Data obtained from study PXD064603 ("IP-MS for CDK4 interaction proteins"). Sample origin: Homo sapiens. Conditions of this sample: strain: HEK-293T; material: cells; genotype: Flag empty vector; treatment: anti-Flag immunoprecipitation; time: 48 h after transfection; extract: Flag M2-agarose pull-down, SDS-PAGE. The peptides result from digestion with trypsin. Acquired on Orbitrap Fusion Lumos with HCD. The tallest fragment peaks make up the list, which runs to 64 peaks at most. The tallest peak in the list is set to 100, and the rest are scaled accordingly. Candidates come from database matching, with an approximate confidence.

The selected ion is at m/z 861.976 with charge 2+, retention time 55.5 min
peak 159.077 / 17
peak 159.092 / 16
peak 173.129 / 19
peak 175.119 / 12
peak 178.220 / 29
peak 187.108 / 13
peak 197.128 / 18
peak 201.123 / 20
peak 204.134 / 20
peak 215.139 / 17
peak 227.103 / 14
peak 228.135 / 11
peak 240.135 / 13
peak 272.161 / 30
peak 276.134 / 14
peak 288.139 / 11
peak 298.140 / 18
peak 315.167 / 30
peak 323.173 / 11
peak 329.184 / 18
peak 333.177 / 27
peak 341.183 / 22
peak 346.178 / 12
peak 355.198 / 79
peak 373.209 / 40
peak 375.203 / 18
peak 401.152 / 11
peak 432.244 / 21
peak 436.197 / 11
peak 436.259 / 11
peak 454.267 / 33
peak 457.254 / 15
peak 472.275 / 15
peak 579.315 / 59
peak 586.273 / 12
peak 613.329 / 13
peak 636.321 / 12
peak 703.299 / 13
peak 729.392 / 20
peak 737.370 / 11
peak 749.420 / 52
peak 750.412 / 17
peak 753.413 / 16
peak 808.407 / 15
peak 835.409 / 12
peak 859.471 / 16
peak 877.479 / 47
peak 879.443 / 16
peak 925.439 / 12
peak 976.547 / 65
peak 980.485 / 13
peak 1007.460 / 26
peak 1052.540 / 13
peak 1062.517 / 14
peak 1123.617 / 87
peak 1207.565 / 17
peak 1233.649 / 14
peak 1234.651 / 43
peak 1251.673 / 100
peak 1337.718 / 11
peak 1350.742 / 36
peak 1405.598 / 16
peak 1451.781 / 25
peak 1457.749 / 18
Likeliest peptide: SALTVQFVQGIFVE(+57.02)K - tentative or SALTVQFVQGIFVEK(+57.02) - speculative
Measured neutral mass: 1721.937 Da
Fragment matches for the first candidate:
* 333.177 = y2
* 432.244 = y3
* 579.315 = y4
* 749.420 = y6
* 877.479 = y7
* 976.547 = y8
* 1123.617 = y9
* 1251.673 = y10
* 1350.742 = y11
* 1451.781 = y12
* 159.077 = b2
* 272.161 = b3
* 373.209 = b4
* 472.275 = b5
* 315.167 = y2-H2O
* 859.471 = y7-H2O
* 1234.651 = y10-NH3
* 355.198 = b4-H2O
* 454.267 = b5-H2O
* 729.392 = b7-H2O
* 173.129 = internal TV-CO
* 197.128 = internal LT-H2O
* 201.123 = internal TV
* 215.139 = internal LT
* 228.135 = internal VQ
* 276.134 = internal QF
* 329.184 = internal TVQ
* 375.203 = internal VQF